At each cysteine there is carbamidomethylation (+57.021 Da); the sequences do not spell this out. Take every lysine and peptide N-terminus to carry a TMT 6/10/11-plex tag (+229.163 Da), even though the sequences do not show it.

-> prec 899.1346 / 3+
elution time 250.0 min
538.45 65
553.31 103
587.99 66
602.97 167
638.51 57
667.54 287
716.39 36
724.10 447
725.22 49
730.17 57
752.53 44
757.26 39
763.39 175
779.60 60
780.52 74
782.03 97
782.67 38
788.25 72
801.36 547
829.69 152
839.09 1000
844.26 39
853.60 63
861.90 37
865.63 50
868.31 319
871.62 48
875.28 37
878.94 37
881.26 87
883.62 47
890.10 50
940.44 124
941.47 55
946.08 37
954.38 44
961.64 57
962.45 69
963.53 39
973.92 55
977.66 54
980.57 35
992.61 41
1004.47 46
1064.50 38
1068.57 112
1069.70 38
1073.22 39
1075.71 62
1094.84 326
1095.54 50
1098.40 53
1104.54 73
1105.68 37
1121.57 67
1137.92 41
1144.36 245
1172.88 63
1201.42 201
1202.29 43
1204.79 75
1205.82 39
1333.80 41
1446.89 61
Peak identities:
  961.64 y9
  1121.57 y10 +C
  716.39 b4
  829.69 b5 +I
  992.61 b6 +Y
  553.31 b7(2+) +L
  1204.79 b8 +V
  602.97 b8(2+)
  1333.80 b9 +E
  667.54 b9(2+)
  1446.89 b10 +I
  724.10 b10(2+)
  868.31 b12(2+) +QC
  1094.84 b16(2+)
  1144.36 b17(2+) +V
  1172.88 b18(2+) +G
  1201.42 b19(2+) +G
  1205.82 b8 iso1
Proposed peptides:
  LM(+15.99)EPIYLVEIQCPEQVVGGIY (0.90)
Modifications: oxidation on M2
Molecular formula: C120[13C]4H196N25[15N]O36S2
Precursor mass error: -1.2 ppm
Matched intensity: 40%
Bond coverage: 13 of 20
Specificity: one end was not made by the enzyme

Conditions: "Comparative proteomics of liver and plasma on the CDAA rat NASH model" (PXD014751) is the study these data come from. The sample derives from Rattus norvegicus. Experimental condition: strain: Han Wistar (RjHan:WI); time: 12 weeks on diet; diet: CDAA and CSAA animals mixed in one TMT plex. Digestion of the proteins employed trypsin. Peptides were fragmented with CID and the spectra were recorded on Orbitrap Fusion Lumos. Expect fragment mass errors of up to 0.5 m/z.